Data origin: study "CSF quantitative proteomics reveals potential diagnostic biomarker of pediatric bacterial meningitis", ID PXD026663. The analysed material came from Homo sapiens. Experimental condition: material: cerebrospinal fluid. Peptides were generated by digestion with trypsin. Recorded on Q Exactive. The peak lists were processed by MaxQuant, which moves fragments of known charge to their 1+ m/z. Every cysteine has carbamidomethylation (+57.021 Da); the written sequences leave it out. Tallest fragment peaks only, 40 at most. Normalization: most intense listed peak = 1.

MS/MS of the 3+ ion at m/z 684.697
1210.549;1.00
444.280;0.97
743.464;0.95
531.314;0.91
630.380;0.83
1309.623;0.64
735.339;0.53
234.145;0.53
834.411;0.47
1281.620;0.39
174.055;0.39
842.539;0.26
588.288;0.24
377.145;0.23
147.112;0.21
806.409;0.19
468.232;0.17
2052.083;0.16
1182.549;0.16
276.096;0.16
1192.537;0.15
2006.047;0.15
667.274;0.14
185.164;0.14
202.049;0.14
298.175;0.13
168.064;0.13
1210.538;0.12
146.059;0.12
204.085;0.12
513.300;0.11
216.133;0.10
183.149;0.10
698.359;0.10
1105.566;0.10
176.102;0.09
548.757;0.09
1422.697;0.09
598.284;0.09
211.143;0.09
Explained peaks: y1 +K (147.112); y2 +S (234.145); y4 +PL (444.280); y5 +S (531.314); y6 +V (630.380); y7 +L (743.464); y8 +V (842.539); b7 (735.339); b8 +V (834.411); b9++ +T (468.232); b11 +GW(diox) (1210.549); b12 +V (1309.623); b13 +L (1422.697); y2-H2O (216.133); y5-H2O (513.300); b6-H2O (588.288); b11-H2O (1192.537); a8 (806.409); a11 (1182.549); a12 (1281.620); precursor (2052.083); int(PL-CO) (183.149); int(PL) (211.143); int(GW(diox)) (276.096); int(SPL) (298.175); int(TGW(diox)) (377.145)
Putative peptide: GGPEKHEVTGW(diox)VLVSPLSK
Match probability: 90%
Alternatives: none
Mods: dioxidation on W11 | Elemental formula: C92H146N24O29 | Explained intensity: 84% | From protein: Insulin-like growth factor-binding protein 7 (IGFBP7, Q16270) | Taxon: Homo sapiens | Residues whose order the peaks leave open: G1-E7, G10-W11, P16-L17